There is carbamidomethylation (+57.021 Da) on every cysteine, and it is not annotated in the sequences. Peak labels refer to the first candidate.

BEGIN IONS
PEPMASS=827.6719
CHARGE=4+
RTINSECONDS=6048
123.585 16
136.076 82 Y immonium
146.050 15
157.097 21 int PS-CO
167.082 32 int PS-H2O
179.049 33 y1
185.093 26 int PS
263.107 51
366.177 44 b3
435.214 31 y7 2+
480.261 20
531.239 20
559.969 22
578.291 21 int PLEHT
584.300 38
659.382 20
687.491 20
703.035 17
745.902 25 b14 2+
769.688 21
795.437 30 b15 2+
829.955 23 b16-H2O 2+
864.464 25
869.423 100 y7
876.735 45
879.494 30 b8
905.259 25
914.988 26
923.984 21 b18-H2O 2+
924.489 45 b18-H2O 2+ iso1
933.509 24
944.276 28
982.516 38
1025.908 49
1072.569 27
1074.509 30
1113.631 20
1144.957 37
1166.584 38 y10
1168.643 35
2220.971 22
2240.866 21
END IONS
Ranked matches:
* DLHLSTVLPRAGETVSSTYNPSLPLEHTLC, very likely, 90%
Mods: only the fixed ones
Elemental formula: C144H231N39O48S
Calculated monoisotopic mass: 3306.6554 Da
Bonds covered: 7 of 29
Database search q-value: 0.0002
Source protein: ARF GTPase-activating protein GIT2 (LOC113504452, A0A7E5WQB4)
Protein positions: 404-433

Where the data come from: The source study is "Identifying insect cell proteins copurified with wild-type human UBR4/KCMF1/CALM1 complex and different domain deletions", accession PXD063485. Sampled organism(s): Trichoplusia ni. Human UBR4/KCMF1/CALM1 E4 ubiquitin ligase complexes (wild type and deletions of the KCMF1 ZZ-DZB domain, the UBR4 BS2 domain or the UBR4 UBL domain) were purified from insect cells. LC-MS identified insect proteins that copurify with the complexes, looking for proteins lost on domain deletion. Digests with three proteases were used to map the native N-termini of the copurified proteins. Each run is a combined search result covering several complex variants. Conditions of this sample: strain: High Five cells; material: purified recombinant human UBR4/KCMF1/CALM1 complex with copurified insect proteins; extract: HisTrap affinity and size-exclusion purification. Proteolysis: Asp-N. Instrument: Orbitrap Exploris 480; fragmentation: HCD.